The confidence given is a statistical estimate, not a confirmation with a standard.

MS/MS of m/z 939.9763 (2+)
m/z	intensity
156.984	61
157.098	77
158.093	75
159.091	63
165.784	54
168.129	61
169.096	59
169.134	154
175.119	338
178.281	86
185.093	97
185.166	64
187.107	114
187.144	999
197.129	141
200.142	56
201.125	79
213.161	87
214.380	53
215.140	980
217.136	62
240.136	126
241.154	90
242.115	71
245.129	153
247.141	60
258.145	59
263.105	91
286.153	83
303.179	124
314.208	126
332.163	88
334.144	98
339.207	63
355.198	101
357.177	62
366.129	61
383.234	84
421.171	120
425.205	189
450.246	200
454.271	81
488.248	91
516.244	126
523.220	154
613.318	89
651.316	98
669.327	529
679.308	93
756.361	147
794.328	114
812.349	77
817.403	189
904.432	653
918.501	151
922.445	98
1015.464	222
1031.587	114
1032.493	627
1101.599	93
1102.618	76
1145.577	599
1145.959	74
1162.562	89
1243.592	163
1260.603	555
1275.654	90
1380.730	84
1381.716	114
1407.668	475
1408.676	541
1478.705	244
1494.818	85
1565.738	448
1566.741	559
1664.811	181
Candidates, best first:
#1 TLVSAFDLQSFGYFQR (prob. 99%)
Formula: C88H127N21O25
Monoisotopic mass: 1877.9312 Da
Precursor mass error: +3.6 ppm
Backbone bonds with an ion: 12 of 15
Observed mass: 1877.938 Da
Order taken from the database: T1-L2, F11-Y13
Matched peaks: y1 = 175.119, y2 = 303.179, y3 = 450.246, y6 = 817.403, y7 = 904.432, y8 = 1032.493, y9 = 1145.577, y10 = 1260.603, y11 = 1407.668, y12 = 1478.705, y13 = 1565.738, y14 = 1664.811, b2 = 215.140, b3 = 314.208, y1-NH3 = 158.093, y2-NH3 = 286.153, y8-NH3 = 1015.464, b2-H2O = 197.129, b4-H2O = 383.234, b5-H2O = 454.271, a2 = 187.144, int(VS-H2O) = 169.096, int(LV-CO) = 185.166, int(VS) = 187.107, int(LV) = 213.161, int(VSA-H2O) = 240.136, int(VSA) = 258.145, int(FD) = 263.105, int(DLQ) = 357.177, int(SAFD) = 421.171, y11 iso1 = 1408.676, y13 iso1 = 1566.741

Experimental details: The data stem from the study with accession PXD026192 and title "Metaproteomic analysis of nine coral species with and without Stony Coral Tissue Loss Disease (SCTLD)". The digestion used trypsin. Run on Orbitrap Fusion Lumos.